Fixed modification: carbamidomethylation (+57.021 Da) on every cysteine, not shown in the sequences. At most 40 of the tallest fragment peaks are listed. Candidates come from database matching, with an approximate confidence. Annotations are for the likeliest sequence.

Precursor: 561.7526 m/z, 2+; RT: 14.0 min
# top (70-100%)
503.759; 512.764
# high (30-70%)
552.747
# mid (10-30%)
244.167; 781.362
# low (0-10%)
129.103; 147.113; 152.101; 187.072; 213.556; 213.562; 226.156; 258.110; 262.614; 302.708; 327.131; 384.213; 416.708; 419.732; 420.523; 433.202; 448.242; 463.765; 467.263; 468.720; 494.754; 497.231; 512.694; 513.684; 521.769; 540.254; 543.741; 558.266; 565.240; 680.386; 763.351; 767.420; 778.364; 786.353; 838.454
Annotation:
147.113 y1 +K
244.167 y2 +P
565.240 y5 +PGS[Phospho]
778.364 y7 +GR
433.202 y8^2 +S
468.720 y9^2 +A
497.231 y10^2 +G
187.072 b2 +EG
258.110 b3 +A
558.266 b6 +SGR
129.103 y1-H2O
226.156 y2-H2O
467.263 y5-H3PO4
680.386 y7-H3PO4
767.420 y8-H3PO4
384.213 y8-H3PO4^2
838.454 y9-H3PO4
419.732 y9-H3PO4^2
448.242 y10-H3PO4^2
327.131 b4-H2O
540.254 b6-H2O
781.362 b9-H3PO4
512.764 prec-H3PO4^2
552.747 prec-H2O^2
Best match: EGASGRPGS[Phospho]PK
Reliability: firm
Modified residues: phosphorylation on S9 | Chemical formula: C42H72N15O19P | Precursor mass error: +3.6 ppm | Matched intensity: 69% | Cleavages seen: 7 of 10 | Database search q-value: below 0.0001 | From protein: TNFAIP3-interacting protein 1 (TNIP1, Q15025) | Protein positions: 258-268 | Species: Homo sapiens | Observed mass: 1121.491 Da | Residues the ladder does not order: G5-R6, P7-S9

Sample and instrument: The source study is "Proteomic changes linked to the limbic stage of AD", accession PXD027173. The sample material stems from Homo sapiens. Experimental condition: material: brain tissue, perirhinal cortex; clinical group: Alzheimer's disease (Braak stage III-IV); extract: Fe(III)-IMAC phosphopeptide enrichment. The protein sample was treated with trypsin for digestion. Instrument and fragmentation method: Q Exactive HF, HCD.